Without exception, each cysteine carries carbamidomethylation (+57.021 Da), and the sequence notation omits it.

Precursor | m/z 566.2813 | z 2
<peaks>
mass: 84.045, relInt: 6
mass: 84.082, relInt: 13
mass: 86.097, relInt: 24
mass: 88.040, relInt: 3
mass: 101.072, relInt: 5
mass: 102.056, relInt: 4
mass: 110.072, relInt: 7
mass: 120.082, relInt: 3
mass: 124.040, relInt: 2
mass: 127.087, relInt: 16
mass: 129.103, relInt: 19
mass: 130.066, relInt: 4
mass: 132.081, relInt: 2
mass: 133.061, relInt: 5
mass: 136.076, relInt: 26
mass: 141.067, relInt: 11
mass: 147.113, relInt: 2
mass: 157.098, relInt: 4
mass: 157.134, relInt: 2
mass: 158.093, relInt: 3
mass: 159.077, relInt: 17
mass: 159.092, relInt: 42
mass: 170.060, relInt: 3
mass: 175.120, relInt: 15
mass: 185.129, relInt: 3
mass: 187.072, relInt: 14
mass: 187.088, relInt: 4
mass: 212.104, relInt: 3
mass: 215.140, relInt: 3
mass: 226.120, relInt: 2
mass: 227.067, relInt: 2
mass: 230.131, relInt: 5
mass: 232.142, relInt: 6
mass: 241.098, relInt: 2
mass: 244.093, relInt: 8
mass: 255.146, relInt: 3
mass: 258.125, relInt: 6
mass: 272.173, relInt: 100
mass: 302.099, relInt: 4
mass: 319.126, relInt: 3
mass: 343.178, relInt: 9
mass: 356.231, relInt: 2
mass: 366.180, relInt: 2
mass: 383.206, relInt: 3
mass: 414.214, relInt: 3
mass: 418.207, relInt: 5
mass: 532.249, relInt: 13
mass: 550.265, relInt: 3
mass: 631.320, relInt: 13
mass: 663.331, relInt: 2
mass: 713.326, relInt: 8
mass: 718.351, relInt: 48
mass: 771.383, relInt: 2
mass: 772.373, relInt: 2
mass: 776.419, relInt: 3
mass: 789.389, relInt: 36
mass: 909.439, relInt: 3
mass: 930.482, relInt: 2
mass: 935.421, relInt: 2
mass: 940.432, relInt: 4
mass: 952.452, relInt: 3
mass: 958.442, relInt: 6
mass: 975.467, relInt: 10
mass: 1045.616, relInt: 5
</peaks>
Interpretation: GVWASVNGEGR 0.99
Elemental formula: C48H74N16O16
Monoisotopic mass: 1130.5469 Da
Measured neutral mass: 1130.548 Da
Peak identities:
718.351 y7
159.092 imm. W
789.389 y8
129.103 a2
159.077 int(AS)
175.120 y1
187.072 int(GE)
532.249 y5
631.320 y6
141.067 int(AS-H2O)
975.467 y9
343.178 b3
244.093 int(GEG)
258.125 int(WA)
958.442 y9-NH3
84.045 imm. E-H2O
232.142 y2
230.131 int(WA-CO)
418.207 y4
102.056 imm. E
157.098 b2
158.093 y1-NH3
414.214 b4
771.383 b8

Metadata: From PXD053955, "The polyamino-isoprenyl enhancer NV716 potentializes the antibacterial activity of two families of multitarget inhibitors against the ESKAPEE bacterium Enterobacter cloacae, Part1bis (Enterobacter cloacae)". The analysed material came from Enterobacter cloacae. Sample details: strain: ATCC 23355; material: cell lysate; extract: streptavidin enrichment of click-labelled proteins. Proteins were subjected to digestion with trypsin. The instrument was Q Exactive Plus. Note that fragments of known charge are reported as if singly charged.